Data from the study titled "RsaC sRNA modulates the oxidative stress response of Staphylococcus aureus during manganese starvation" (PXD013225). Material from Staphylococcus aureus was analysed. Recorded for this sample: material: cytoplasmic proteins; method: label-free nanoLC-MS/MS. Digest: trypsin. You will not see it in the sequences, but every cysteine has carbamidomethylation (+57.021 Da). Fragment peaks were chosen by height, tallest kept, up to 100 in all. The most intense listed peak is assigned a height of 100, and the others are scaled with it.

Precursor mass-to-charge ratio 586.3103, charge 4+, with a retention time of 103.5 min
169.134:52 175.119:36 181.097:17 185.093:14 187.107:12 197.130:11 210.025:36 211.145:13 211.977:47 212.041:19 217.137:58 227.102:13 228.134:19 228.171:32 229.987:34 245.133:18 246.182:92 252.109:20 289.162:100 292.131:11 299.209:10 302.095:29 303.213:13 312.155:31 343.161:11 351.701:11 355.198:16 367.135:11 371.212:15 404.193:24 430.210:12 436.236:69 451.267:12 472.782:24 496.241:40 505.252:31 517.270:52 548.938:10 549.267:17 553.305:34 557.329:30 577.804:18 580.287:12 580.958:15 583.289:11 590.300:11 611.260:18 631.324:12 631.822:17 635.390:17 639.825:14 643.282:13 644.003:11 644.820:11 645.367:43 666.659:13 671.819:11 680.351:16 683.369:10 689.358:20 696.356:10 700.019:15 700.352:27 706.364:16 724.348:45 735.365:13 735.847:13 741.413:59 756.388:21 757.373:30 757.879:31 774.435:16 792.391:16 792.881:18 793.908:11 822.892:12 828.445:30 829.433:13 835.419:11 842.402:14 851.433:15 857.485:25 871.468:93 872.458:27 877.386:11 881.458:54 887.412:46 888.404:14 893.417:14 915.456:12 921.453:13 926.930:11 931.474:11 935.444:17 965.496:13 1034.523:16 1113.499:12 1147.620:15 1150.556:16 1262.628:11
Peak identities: 246.182 is y2 +VK, 557.329 is y5 +PVD, 741.413 is y7 +PS, 371.212 is y7^2, 828.445 is y8 +S, 965.496 is y9 +H, 680.351 is y13^2, 793.908 is y15^2 +LN, 851.433 is y16^2 +D, 915.456 is y17^2 +Q, 228.171 is b2 +VK, 299.209 is b3 +A, 756.388 is b7, 639.825 is b12^2, 689.358 is b13^2 +V, 757.879 is b14^2 +H, 1147.620 is y11-H2O, 211.145 is b2-NH3, 580.287 is b11-H2O^2, 631.324 is b12-NH3^2, 792.391 is b15-H2O^2, 792.881 is b15-NH3^2, 312.155 is internal-PVD, 343.161 is internal-DVQ, 496.241 is internal-PSPVD, 631.822 is b12-NH3^2 M+1
Ranking: {"VKADVQDLNHGTVHSPSPVDVK": "99%"}
Modifications: none; Theoretical neutral mass: 2341.2026 Da; Precursor error: +4.0 ppm; Share of listed intensity explained: 26%; Species: Staphylococcus aureus; Observed mass: 2341.212 Da; Residues whose order the peaks leave open: V1-K2, D4-V5, L8-N9, H10-T12, P16-S17, P18-D20, V21-K22
Probably co-isolated: LMNHDLYPEKIDNR (3+, m/z 586.63): 175.119 is y1, 245.133 is b2, 289.162 is y2, 517.270 is y4, 611.260 is b5, 645.367 is y5, 724.348 is b6, 871.468 is y7, 887.412 is b7, 1034.523 is y8, 1113.499 is b9, 1262.628 is y10